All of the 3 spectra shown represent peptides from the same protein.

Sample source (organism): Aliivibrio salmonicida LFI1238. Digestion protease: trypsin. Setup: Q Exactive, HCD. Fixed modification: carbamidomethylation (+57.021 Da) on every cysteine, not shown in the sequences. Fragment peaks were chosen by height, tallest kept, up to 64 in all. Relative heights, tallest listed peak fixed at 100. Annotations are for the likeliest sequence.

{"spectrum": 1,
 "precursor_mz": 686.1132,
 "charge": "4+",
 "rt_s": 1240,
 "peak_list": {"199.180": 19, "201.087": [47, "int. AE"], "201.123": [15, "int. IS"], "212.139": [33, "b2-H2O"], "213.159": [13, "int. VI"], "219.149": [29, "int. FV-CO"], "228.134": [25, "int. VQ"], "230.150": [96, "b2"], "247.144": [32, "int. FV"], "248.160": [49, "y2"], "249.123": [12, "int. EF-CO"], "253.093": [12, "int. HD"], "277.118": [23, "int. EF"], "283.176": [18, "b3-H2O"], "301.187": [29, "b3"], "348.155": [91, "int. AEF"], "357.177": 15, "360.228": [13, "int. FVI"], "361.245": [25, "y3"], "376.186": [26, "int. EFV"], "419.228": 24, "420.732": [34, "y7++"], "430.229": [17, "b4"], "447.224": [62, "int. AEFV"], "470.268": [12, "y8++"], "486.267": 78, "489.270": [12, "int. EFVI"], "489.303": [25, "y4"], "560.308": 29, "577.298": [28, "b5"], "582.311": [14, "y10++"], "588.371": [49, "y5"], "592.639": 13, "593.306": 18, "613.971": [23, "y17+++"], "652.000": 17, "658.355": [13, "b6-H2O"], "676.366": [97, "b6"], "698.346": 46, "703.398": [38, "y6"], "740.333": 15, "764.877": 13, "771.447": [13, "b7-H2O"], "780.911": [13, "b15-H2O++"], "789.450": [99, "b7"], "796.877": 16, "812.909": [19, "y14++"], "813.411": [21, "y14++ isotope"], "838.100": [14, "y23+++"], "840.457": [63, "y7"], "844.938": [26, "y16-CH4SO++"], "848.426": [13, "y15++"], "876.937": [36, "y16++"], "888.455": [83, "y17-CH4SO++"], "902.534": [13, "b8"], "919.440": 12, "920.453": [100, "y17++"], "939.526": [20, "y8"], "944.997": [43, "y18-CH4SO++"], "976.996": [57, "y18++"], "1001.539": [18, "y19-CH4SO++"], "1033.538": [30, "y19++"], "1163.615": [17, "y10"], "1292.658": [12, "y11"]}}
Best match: TKAEFVIISGAGM[+15.9949]KESHVHDVQITK - confident, 99%

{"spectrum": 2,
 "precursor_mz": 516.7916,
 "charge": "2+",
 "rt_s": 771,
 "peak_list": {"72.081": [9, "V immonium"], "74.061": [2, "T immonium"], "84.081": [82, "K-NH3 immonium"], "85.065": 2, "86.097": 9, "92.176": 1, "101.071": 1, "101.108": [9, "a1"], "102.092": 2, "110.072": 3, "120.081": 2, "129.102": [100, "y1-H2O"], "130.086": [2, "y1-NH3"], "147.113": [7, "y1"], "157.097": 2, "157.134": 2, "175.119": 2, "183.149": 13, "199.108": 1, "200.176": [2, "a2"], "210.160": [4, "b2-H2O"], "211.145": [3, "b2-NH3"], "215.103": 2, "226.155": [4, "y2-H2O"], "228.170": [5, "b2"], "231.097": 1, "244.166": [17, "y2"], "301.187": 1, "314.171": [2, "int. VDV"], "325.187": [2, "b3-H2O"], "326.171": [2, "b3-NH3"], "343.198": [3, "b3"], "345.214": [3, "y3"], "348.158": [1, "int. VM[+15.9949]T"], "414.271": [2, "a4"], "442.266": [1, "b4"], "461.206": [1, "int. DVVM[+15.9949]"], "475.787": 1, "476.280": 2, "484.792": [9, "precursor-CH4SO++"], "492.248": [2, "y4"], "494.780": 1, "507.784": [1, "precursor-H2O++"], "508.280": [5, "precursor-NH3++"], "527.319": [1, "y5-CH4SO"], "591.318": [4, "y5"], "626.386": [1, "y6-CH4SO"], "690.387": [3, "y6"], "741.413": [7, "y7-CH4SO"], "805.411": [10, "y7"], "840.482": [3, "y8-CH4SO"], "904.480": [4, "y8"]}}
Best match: KVDVVM[+15.9949]TPK - confident, 99%

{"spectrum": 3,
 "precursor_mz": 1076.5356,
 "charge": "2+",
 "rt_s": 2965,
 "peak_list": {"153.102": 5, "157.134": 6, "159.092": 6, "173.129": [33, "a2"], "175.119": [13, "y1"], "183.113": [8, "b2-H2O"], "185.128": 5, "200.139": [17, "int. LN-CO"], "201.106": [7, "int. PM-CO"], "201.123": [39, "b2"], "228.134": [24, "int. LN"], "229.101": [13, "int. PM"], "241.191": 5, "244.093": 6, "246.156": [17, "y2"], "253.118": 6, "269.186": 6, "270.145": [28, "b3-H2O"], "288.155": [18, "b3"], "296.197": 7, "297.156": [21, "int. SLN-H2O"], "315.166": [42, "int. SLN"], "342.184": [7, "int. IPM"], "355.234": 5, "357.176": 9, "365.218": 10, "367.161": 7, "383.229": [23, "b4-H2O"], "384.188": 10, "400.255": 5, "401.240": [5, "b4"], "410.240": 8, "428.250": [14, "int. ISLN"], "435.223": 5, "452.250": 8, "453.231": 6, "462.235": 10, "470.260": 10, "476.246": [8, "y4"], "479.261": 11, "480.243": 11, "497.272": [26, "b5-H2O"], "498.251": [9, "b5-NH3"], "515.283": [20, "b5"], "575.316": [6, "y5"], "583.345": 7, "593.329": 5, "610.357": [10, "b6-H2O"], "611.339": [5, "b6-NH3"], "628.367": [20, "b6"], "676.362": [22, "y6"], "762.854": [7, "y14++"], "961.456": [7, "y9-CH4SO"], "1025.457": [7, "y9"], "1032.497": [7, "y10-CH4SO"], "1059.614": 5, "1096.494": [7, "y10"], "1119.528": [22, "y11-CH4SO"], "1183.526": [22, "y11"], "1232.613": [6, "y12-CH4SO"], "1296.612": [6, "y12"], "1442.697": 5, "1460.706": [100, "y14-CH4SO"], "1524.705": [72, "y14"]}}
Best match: SISLNIPMISASM[+15.9949]DTVTEAR - confident, 99%

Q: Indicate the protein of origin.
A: Inosine-5'-monophosphate dehydrogenase (guaB, B6EGZ5).

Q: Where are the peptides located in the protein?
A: SISLNIPMISASMDTVTEAR (37-56), KVDVVMTPK (148-156), TKAEFVIISGAGMKESHVHDVQITK (455-479).

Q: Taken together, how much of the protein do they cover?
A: That is 54 of 487 residues, so 11%.